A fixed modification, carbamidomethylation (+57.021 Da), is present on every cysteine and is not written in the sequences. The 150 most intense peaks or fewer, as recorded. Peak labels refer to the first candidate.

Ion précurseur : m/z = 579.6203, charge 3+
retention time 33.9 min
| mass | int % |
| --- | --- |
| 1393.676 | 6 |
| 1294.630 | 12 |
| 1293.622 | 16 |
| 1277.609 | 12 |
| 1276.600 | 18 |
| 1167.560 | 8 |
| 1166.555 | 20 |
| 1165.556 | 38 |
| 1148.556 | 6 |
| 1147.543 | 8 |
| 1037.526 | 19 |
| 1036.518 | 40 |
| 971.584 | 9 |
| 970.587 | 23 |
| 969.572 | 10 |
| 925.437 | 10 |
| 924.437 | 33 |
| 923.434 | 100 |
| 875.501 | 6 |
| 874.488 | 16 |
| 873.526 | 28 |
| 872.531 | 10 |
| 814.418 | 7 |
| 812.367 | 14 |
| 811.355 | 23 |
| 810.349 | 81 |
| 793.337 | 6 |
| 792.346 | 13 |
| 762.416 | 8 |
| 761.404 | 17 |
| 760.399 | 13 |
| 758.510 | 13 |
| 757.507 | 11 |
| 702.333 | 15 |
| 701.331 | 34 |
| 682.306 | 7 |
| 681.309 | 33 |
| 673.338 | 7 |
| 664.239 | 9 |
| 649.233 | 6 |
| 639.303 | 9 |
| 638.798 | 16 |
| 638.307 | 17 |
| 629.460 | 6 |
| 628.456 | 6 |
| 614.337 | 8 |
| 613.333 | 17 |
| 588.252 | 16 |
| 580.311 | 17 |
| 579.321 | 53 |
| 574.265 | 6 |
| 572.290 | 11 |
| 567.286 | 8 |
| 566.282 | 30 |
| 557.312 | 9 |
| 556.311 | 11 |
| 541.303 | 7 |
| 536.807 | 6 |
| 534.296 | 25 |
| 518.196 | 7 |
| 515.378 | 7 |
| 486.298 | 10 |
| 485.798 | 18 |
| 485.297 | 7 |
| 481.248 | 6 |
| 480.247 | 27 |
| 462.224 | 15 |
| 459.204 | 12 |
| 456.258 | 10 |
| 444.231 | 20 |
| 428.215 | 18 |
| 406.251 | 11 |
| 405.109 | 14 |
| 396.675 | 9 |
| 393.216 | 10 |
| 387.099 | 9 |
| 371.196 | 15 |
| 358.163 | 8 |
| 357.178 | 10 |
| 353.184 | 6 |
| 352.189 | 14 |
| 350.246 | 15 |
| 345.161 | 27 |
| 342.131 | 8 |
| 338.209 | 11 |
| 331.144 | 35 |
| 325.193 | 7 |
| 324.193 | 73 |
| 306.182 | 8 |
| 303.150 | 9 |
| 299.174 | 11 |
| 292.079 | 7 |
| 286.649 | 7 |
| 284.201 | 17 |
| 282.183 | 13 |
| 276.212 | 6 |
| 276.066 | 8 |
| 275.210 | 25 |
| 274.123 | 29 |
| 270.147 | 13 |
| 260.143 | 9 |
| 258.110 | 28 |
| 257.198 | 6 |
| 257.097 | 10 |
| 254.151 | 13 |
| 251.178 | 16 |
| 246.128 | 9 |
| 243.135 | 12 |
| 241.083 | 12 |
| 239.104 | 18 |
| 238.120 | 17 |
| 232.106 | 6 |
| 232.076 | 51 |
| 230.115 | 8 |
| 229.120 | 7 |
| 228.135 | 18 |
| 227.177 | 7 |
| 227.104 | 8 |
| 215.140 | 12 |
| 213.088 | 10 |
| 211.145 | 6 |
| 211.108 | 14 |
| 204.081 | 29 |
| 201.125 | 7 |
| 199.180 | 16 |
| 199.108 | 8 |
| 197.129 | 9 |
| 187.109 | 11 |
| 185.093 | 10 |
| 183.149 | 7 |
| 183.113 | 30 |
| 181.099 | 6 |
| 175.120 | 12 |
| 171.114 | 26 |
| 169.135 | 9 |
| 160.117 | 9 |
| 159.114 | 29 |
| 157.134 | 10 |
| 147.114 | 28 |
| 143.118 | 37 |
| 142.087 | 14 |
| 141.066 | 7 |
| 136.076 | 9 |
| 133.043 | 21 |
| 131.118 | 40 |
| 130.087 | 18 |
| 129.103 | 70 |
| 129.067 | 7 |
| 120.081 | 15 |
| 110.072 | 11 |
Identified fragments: y1 +K (147.114) | y2 +K (275.210) | y3 +M (406.251) | y4 +C (566.282) | y5 +D (681.309) | y6 +E (810.349) | y7 +I (923.434) | y7 2+ (462.224) | y8 +I (1036.518) | y9 +E (1165.556) | y10 +Q (1293.622) | b2 +IC (274.123) | b3 +A (345.161) | b4 +V (444.231) | b5 +Q (572.290) | b6 +E (701.331) | b7 +I (814.418) | y1-H2O (129.103) | y1-NH3 (130.087) | y2-H2O (257.198) | y6-H2O (792.346) | y6-H2O 2+ (396.675) | y9-H2O (1147.543) | y10-NH3 (1276.600) | y10-H2O 2+ (638.307) | y10-NH3 2+ (638.798) | a2 (246.128) | a6 (673.338) | AVQ internal (299.174) | CAV internal (331.144) | QEI-H2O internal (353.184) | VQE internal (357.178) | IED internal (358.163) | QEI internal (371.196) | EDC-H2O internal (387.099) | EDC internal (405.109) | AVQE internal (428.215) | CAVQ internal (459.204) | IEDC internal (518.196) | Imm-C(cam) (133.043) | y2 13C (276.212) | y4 13C (567.286) | y10-NH3 2+ 13C (639.303) | b6 13C (702.333) | y6 13C (811.355) | y7 13C (924.437) | y7 13C2 (925.437) | y8 13C (1037.526) | y9-H2O 13C (1148.556) | y9 13C (1166.555) | y9 13C2 (1167.560) | y10-NH3 13C (1277.609) | y10 13C (1294.630)
Match: ICAVQEIIEDCMKK [very strong, 99%]
Molecular formula: C72H125N19O24S3
Calculated monoisotopic mass: 1735.8307 Da
Intensity explained: 44%
Bonds covered: 12 of 13
Protein: BAG family molecular chaperone regulator 5 (BAG5, Q9UL15)
Protein positions: 156-169
Residues whose order the peaks leave open: I1-C2

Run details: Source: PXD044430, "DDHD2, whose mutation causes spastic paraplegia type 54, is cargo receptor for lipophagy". The sample material stems from Homo sapiens. Recorded for this sample: strain: 293T; material: cell lysate; genotype: FLAG-DDHD2 overexpression; treatment: oleic acid; extract: anti-FLAG immunoprecipitation. The sample was digested using trypsin. Acquisition: HCD on Orbitrap Fusion Lumos.